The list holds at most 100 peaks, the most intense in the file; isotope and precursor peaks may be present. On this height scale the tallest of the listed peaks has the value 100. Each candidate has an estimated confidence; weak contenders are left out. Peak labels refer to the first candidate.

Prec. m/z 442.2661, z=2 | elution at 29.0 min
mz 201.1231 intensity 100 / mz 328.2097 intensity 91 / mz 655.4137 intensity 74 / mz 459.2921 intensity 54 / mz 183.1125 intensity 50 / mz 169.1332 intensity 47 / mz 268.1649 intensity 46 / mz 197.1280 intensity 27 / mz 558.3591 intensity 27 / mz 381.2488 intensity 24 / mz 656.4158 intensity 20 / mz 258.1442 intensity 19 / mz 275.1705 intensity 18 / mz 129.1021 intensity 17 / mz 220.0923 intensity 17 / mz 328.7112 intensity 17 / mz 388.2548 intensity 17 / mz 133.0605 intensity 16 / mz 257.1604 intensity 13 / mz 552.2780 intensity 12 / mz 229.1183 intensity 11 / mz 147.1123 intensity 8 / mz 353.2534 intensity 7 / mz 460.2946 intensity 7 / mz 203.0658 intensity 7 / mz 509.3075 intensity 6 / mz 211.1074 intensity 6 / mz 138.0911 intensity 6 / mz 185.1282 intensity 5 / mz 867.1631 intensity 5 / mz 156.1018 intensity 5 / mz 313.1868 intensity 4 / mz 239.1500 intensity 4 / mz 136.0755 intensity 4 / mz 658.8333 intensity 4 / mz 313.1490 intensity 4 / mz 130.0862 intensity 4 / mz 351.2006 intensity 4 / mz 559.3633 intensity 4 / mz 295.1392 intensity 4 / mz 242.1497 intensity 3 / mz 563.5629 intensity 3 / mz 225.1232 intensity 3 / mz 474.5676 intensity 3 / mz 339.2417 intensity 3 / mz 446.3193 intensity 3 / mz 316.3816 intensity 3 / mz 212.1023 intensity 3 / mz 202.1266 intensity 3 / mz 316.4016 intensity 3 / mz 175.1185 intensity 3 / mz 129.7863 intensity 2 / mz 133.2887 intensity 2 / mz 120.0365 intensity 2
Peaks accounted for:
- 147.11: y1 +K
- 275.17: y2 +Q
- 388.25: y3 +I
- 459.29: y4 +A
- 558.36: y5 +V
- 655.41: y6 +P
- 328.21: y6++
- 229.12: b2 +EV
- 129.10: y1-H2O
- 130.09: y1-NH3
- 257.16: y2-H2O
- 258.14: y2-NH3
- 211.11: b2-H2O
- 201.12: a2
- 169.13: int(VP-CO)
- 185.13: int(AI)
- 197.13: int(VP)
- 242.15: int(IQ)
- 268.16: int(PVA)
- 313.19: int(AIQ)
- 381.25: int(PVAI)
- 509.31: int(PVAIQ)
- 202.13: a2 iso1
- 328.71: y6++ iso1
- 460.29: y4 iso1
- 559.36: y5 iso1
- 656.42: y6 iso1
Assignment: EVPVAIQK
Est. probability: 99%
Modifications: none | Elemental formula: C40H70N10O12 | Theoretical neutral mass: 882.5175 Da | Mass error: +0.2 ppm | Share of listed intensity explained: 79% | Bond coverage: 6 of 7 | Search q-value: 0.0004 | Protein: Small ribosomal subunit protein uS5 (rpsE, A0A2K8UDI1) | Observed mass: 882.518 Da

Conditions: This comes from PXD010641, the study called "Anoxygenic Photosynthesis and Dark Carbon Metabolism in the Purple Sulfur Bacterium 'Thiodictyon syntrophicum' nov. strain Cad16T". The biological material was derived from Candidatus Thiodictyon syntrophicum str. Cad16. Sample details: strain: Cad16T; genome: GCA_002813775.1; material: cells from in situ dialysis bag culture; medium: autotrophic Pfennig's medium II; setting: Lake Cadagno chemocline, in situ. Proteolytic enzyme: trypsin. Instrument and fragmentation method: Q Exactive, HCD.